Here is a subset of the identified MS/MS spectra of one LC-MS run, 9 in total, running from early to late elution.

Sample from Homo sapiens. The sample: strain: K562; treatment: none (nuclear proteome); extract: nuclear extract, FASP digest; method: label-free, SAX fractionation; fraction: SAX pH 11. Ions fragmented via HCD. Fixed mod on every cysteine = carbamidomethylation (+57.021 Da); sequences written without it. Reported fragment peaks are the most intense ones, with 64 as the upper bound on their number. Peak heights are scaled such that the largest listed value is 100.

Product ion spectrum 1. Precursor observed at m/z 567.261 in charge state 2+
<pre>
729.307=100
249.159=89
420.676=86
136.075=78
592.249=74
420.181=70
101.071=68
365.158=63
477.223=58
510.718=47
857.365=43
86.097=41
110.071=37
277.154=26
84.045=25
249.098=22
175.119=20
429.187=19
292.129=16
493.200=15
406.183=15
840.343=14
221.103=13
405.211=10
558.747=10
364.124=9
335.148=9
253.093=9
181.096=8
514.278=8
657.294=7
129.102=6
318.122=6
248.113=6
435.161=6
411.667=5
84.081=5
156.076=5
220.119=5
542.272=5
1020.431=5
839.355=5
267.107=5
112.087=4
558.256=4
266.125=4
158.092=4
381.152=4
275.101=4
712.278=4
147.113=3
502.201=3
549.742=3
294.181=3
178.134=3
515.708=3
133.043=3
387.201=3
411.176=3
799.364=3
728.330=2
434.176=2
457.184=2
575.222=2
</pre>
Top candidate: LYQHDAACR (prob. 99%)
Fragment ions: {"84.045": "Imm-Q-NH3", "86.097": "Imm-L/I", "101.071": "Imm-Q", "110.071": "Imm-H", "112.087": "Imm-R-NH3", "133.043": "Imm-C(cam)", "136.075": "Imm-Y", "158.092": "y1-NH3", "175.119": "y1", "249.159": "a2", "253.093": "internal HD", "266.125": "internal QH", "277.154": "b2", "292.129": "internal YQ", "318.122": "y2-NH3", "335.148": "y2", "365.158": "y6 2+", "381.152": "internal QHD", "387.201": "b3-H2O", "405.211": "b3", "406.183": "y3", "420.181": "y7-H2O 2+", "420.676": "y7-NH3 2+", "429.187": "y7 2+", "477.223": "y4", "502.201": "y8-NH3 2+", "510.718": "y8 2+", "514.278": "a4", "542.272": "b4", "558.256": "p-H2O 2+", "558.747": "p-NH3 2+", "575.222": "y5-NH3", "592.249": "y5", "657.294": "b5", "712.278": "y6-NH3", "728.330": "b6", "729.307": "y6", "799.364": "b7", "839.355": "y7-H2O", "840.343": "y7-NH3", "857.365": "y7", "1020.431": "y8"}

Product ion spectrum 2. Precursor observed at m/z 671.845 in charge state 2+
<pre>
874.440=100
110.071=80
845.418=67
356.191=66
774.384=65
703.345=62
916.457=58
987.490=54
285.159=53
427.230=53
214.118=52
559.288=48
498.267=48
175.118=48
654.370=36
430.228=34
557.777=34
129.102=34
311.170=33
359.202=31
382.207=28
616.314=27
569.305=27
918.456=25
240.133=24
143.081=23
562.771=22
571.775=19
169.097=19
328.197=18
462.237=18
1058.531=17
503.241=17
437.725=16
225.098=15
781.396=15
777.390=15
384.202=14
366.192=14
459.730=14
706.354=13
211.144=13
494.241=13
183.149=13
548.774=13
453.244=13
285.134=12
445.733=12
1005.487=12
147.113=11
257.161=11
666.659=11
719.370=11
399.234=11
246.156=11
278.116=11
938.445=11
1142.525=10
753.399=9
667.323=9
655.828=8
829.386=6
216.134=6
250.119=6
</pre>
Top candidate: AAAAAAAAASGGAQQR (prob. 99%)
Fragment ions: {"143.081": "b2", "175.118": "y1", "214.118": "b3", "257.161": "a4", "285.159": "b4", "328.197": "a5", "356.191": "b5", "399.234": "a6", "427.230": "b6", "498.267": "b7", "559.288": "y5", "569.305": "b8", "616.314": "y6", "703.345": "y7", "774.384": "y8", "845.418": "y9", "916.457": "y10", "987.490": "y11", "1058.531": "y12"}
Apparently also in the isolation window: RAESHSLHSHPAAFEPSR (3+, m/z 672.66): y3 359.202, y6 706.354, y7 777.390, b7 781.396, y8 874.440, b8 918.456, b9 1005.487

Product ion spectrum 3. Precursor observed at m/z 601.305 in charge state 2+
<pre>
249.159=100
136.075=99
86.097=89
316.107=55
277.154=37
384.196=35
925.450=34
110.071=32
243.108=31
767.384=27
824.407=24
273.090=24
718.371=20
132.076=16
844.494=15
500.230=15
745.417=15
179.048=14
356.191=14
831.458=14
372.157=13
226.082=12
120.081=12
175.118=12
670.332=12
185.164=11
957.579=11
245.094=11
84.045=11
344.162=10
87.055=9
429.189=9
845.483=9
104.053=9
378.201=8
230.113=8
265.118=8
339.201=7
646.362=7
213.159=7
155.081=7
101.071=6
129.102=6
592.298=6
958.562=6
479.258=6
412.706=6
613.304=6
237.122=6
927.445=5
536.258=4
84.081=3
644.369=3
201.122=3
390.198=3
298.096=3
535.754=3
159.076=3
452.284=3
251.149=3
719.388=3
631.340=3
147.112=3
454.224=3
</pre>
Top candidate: LYTGPGLAIHC (prob. 99%)
Fragment ions: {"86.097": "Imm-L/I", "110.071": "Imm-H", "136.075": "Imm-Y", "155.081": "internal GP", "159.076": "internal TG", "179.048": "y1", "237.122": "internal YT-CO", "249.159": "a2", "251.149": "internal IH", "265.118": "internal YT", "277.154": "b2", "298.096": "y2-H2O", "316.107": "y2", "339.201": "internal PGLA", "378.201": "b3", "384.196": "y7 2+", "412.706": "y8 2+", "429.189": "y3", "452.284": "internal PGLAI", "454.224": "y9-H2O 2+", "500.230": "y4", "535.754": "y10-H2O 2+", "536.258": "y10-H2O 2+ iso1", "592.298": "p-H2O 2+", "613.304": "y5", "670.332": "y6", "767.384": "y7", "824.407": "y8", "925.450": "y9"}

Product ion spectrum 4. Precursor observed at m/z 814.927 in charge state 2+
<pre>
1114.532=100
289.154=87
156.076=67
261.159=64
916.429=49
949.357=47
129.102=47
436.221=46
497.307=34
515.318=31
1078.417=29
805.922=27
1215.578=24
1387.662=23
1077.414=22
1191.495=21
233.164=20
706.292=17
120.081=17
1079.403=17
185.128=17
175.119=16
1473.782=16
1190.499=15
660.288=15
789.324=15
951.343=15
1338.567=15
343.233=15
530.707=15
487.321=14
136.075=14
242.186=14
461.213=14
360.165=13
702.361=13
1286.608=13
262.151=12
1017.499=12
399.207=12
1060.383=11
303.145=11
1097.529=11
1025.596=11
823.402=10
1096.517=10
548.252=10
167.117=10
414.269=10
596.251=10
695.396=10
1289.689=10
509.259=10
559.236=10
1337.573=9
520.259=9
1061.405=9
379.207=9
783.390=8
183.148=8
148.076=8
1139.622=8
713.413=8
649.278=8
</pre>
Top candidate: KLTATPTPLGGMTGFH (prob. 99%)
Fragment ions: {"120.081": "Imm-F", "156.076": "y1", "242.186": "b2", "303.145": "y2", "343.233": "b3", "360.165": "y3", "414.269": "b4", "461.213": "y4", "487.321": "a5", "497.307": "b5-H2O", "515.318": "b5", "649.278": "y6", "695.396": "b7-H2O", "706.292": "y7", "713.413": "b7", "805.922": "p-H2O 2+", "916.429": "y9", "1096.517": "y11-H2O", "1097.529": "y11-H2O iso1", "1114.532": "y11", "1215.578": "y12", "1286.608": "y13", "1387.662": "y14", "1473.782": "b15"}

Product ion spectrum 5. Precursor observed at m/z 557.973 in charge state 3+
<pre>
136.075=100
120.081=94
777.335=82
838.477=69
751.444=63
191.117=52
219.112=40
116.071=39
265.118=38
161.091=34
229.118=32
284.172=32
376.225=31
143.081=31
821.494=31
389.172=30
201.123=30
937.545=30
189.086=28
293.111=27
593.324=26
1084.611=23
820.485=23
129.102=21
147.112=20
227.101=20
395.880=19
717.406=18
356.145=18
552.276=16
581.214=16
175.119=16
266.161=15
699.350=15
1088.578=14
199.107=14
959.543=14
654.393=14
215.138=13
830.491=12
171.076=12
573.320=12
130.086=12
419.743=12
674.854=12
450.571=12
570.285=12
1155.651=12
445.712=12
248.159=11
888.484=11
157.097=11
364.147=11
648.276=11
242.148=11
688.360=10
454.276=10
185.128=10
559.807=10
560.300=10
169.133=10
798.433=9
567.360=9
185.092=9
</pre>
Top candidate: STGGTLAFVSPSLAVHK (prob. 99%)
Fragment ions: {"120.081": "Imm-F", "129.102": "y1-H2O", "130.086": "y1-NH3", "147.112": "y1", "161.091": "a2", "171.076": "b2-H2O", "189.086": "b2", "266.161": "y2-H2O", "284.172": "y2", "376.225": "y7 2+", "419.743": "y8 2+", "454.276": "y4", "567.360": "y5", "570.285": "b7-H2O", "654.393": "y6", "751.444": "y7", "838.477": "y8", "937.545": "y9", "1084.611": "y10", "1155.651": "y11"}

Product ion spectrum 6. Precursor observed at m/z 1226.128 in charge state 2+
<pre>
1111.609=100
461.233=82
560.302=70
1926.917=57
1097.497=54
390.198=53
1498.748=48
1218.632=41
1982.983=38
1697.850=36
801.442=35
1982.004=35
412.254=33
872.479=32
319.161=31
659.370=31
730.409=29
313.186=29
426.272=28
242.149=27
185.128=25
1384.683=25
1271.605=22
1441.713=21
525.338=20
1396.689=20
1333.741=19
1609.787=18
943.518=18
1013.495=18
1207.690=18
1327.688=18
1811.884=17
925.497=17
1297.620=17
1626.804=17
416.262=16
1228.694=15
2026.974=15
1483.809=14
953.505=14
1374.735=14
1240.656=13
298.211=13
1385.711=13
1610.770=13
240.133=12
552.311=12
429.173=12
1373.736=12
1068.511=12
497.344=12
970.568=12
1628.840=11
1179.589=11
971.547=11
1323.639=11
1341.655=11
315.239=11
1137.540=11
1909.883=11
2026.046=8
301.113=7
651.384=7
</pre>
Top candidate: IALQVN(deam)GQQGGGSEPAAAAAVVAAGDK (prob. 98%)
Fragment ions: {"185.128": "b2", "240.133": "internal PAA", "242.149": "internal LQ", "298.211": "b3", "301.113": "internal N(deam)GQ", "313.186": "internal ALQ", "319.161": "y3", "390.198": "y4", "412.254": "internal ALQV", "426.272": "b4", "429.173": "internal N(deam)GQQ", "461.233": "y5", "497.344": "a5", "525.338": "b5", "560.302": "y6", "659.370": "y7", "730.409": "y8", "801.442": "y9", "872.479": "y10", "943.518": "y11", "953.505": "b9", "1013.495": "y23 2+", "1068.511": "y24-H2O 2+", "1111.609": "y13", "1240.656": "y14", "1327.688": "y15", "1441.713": "y17", "1498.748": "y18", "1609.787": "y19-NH3", "1626.804": "y19", "1811.884": "y21", "1909.883": "y22-NH3", "1926.917": "y22"}

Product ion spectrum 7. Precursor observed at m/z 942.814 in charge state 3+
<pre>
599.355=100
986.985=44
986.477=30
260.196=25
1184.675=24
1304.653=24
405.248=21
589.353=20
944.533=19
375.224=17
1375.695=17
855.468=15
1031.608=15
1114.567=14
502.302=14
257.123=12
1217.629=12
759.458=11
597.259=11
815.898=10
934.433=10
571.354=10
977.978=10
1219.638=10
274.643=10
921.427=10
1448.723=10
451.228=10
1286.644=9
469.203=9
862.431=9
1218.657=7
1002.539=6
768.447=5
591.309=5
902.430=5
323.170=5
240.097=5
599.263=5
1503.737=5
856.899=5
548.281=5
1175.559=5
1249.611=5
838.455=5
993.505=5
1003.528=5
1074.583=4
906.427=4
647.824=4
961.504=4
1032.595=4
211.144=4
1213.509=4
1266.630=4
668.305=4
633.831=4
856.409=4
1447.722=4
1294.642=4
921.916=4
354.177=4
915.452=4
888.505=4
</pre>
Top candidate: QQPPPPPIPAN(deam)GQQASSQNEGLTIDLK (prob. 85%); else QQPPPPPIPANGQ(deam)QASSQNEGLTIDLK (prob. 10%)
Positional isomers that this scan does not fully resolve.
Fragment ions for the leading candidate: {"240.097": "b2-NH3", "257.123": "b2", "260.196": "y2", "323.170": "internal QPP", "354.177": "b3", "375.224": "y3", "405.248": "internal PPPI", "451.228": "b4", "469.203": "internal PAN(deam)GQ", "502.302": "internal PPPPI", "548.281": "b5", "589.353": "y5", "591.309": "internal PPIPAN(deam)", "597.259": "internal PAN(deam)GQQ", "599.355": "internal PPPPPI", "759.458": "y7", "838.455": "b8-NH3", "855.468": "b8", "888.505": "y8", "902.430": "y17 2+", "977.978": "y19-NH3 2+", "986.477": "y19 2+", "986.985": "y19 2+ iso1", "1002.539": "y9", "1217.629": "y11", "1286.644": "y12-H2O", "1304.653": "y12", "1375.695": "y13", "1503.737": "y14"}

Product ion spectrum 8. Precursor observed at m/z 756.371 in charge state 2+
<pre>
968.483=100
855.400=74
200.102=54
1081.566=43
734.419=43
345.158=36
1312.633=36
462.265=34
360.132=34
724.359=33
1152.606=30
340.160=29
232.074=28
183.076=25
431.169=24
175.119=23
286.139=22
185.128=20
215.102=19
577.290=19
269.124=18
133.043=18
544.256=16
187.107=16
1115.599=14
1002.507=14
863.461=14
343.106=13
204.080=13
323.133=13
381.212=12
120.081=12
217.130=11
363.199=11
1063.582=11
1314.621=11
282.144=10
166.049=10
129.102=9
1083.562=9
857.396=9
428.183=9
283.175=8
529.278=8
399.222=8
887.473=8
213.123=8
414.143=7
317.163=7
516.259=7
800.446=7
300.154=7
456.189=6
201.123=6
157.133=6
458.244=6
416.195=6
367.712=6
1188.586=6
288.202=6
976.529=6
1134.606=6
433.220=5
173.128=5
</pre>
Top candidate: AQCAIIMFDVTSR (prob. 99%)
Fragment ions: {"120.081": "Imm-F", "133.043": "Imm-C(cam)", "157.133": "internal AI-CO", "173.128": "internal VT-CO", "175.119": "y1", "183.076": "b2-NH3", "185.128": "internal AI", "187.107": "internal DV-CO", "200.102": "b2", "201.123": "internal VT", "204.080": "internal CA-CO", "215.102": "internal DV", "232.074": "internal CA", "343.106": "b3-NH3", "345.158": "internal CAI", "360.132": "b3", "363.199": "y3", "414.143": "b4-NH3", "431.169": "b4", "458.244": "internal CAII", "462.265": "y4", "516.259": "a5", "544.256": "b5", "577.290": "y5", "724.359": "y6", "855.400": "y7", "968.483": "y8", "1081.566": "y9", "1152.606": "y10", "1312.633": "y11"}

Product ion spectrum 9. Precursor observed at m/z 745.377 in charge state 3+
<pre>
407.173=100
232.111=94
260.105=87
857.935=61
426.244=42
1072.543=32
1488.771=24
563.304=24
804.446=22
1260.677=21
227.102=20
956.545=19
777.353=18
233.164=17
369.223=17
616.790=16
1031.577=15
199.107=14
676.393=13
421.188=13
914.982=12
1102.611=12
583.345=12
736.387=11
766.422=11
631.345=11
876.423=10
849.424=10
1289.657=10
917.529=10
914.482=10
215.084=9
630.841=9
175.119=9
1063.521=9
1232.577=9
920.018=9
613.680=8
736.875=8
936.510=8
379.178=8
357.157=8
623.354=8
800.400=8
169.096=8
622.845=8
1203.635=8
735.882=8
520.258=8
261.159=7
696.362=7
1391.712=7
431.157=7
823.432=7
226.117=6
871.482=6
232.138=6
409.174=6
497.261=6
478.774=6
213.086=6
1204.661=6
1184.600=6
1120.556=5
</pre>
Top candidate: CVFLPEPMGTANIQLHGPPR (prob. 99%)
Fragment ions: {"175.119": "y1", "199.107": "internal PE-CO", "227.102": "internal PE", "232.111": "a2", "233.164": "internal FL-CO", "260.105": "b2", "261.159": "internal FL", "369.223": "y3", "379.178": "a3", "407.173": "b3", "426.244": "y4", "520.258": "b4", "563.304": "y5", "630.841": "y12 2+", "631.345": "y12 2+ iso1", "676.393": "y6", "696.362": "y13 2+", "735.882": "y14-H2O 2+", "736.387": "y14-H2O 2+ iso1", "800.400": "y15-H2O 2+", "804.446": "y7", "849.424": "y16-NH3 2+", "857.935": "y16 2+", "914.482": "y17 2+", "914.982": "y17 2+ iso1", "917.529": "y8", "1031.577": "y9", "1102.611": "y10", "1260.677": "y12", "1391.712": "y13", "1488.771": "y14"}